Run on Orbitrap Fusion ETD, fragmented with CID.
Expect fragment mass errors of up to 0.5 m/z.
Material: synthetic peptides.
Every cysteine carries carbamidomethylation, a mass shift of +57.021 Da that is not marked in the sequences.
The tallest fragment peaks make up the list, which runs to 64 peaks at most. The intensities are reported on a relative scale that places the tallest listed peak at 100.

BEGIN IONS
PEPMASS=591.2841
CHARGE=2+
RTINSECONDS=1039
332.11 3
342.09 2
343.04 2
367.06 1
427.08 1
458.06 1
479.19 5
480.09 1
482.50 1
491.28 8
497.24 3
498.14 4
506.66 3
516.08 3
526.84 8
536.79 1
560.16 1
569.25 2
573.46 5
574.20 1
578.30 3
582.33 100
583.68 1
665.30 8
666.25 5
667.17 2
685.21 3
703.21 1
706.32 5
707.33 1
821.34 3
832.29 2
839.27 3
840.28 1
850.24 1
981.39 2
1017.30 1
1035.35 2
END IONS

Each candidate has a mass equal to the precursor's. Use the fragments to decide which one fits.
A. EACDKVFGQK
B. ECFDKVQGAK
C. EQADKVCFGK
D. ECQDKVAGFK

Best fit: A
Matched b and y ions stand at 11 for A, 3 for B, 3 for C and 2 for D.

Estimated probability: 0.99
Fragment matches: 332.11 y3+, 479.19 y4+, 578.30 y5+, 706.32 y6+, 821.34 y7+, 491.28 y8++, 526.84 y9++, 703.21 b6+, 850.24 b7+, 1035.35 b9+, 685.21 b6-H2O+, 582.33 precursor-H2O++, 480.09 y4+ M+1, 707.33 y6+ M+1